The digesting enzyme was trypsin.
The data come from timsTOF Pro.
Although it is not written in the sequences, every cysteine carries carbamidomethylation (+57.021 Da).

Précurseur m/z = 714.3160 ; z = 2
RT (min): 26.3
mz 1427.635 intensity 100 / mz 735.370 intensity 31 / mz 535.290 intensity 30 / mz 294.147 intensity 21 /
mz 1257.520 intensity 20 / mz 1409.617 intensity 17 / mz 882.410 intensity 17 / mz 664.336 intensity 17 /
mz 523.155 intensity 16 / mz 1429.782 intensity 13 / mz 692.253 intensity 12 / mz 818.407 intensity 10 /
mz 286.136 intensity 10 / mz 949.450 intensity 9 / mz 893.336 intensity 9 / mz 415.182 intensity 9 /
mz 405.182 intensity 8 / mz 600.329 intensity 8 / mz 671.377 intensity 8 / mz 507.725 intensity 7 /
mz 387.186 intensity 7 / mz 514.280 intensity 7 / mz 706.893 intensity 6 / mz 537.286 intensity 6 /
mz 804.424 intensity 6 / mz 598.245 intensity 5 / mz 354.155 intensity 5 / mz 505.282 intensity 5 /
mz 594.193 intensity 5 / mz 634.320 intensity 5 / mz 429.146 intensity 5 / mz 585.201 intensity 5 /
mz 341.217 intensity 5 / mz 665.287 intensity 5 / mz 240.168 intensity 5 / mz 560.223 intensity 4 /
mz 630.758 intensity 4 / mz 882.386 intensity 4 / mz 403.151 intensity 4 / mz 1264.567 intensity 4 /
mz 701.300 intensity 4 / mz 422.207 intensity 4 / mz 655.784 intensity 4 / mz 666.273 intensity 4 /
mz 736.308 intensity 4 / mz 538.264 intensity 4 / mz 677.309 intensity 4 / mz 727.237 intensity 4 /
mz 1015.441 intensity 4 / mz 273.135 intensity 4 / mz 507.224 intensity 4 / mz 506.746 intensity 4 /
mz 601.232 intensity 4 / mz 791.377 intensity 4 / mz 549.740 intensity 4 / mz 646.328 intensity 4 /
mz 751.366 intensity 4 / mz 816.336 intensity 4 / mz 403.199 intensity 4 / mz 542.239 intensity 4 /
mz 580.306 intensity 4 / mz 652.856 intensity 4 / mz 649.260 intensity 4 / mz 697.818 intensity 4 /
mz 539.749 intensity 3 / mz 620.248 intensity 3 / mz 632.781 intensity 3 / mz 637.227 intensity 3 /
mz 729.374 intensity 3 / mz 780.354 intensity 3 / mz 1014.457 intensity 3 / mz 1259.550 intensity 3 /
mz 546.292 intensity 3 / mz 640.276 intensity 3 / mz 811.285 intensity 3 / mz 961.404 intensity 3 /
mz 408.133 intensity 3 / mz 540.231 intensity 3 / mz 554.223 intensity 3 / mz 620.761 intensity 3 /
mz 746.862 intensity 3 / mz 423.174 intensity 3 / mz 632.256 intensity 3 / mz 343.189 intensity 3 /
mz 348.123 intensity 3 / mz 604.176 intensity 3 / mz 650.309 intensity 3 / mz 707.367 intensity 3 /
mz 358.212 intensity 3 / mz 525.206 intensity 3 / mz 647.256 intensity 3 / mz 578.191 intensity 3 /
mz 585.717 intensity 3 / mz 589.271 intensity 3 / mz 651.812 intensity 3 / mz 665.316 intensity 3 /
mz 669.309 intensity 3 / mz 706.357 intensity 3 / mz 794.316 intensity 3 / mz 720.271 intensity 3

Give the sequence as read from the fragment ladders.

The neutral mass calculated from the precursor m/z 714.3160 and charge 2+ is 1426.617 Da.

Stepping through the y ions from the C-terminus, beginning from water plus a proton (19.018):
y2 294.147: +275.129 = tentatively F + Q, or K + M(+15.99), order unknown
y3 422.207: +128.060 = Q
y4 535.290: +113.083 = L/I
y5 664.336: +129.046 = E
y6 735.370: +71.034 = A
y7 882.410: +147.040 = M(+15.99)
y(n) 1257.520: +375.110 = a gap of unknown composition
Subtract the last y ion from the whole peptide (MH+): 170.10 = tentatively A + V, or G + L/I, order unknown

b series, reading in from the N-terminus, initial value a proton (1.007):
b(n) 286.136: +285.129 = tentatively E + R, or V + W, order unknown
b(n) 415.182: +129.046 = E
b(n) 893.336: +478.154 = a gap of unknown composition

The complement of y 1257.520 lies 115.02 from b 286.136: D
The complement of y 882.410 lies 131.04 from b 415.182: M

Partial sequence: [170.10]DEMM(+15.99)AELQ[275.129]. Leu and Ile weigh the same, so both are written L.

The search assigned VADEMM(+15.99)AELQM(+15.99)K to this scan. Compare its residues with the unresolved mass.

VA accounts for the 170.10 gap (calc. 170.106).
M(+15.99)K accounts for the 275.129 gap (calc. 275.130).
The whole peptide comes to 1426.614 Da, against 1426.617 measured.

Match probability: 95%
Peak annotations:
735.370	y_6
535.290	y_4
294.147	y_2
1257.520	y_10
882.410	y_7
664.336	y_5
523.155	internal DEMM(+15.99)
818.407	y_7-CH4SO
286.136	b_3
949.450	y_8-CH4SO
893.336	b_8
415.182	b_4
405.182	y_3-NH3
671.377	y_6-CH4SO
387.186	a_4
422.207	y_3
655.784	y_11-H2O++
507.224	y_8++
646.328	y_5-H2O
620.248	y_10-H2O++
348.123	internal M(+15.99)AE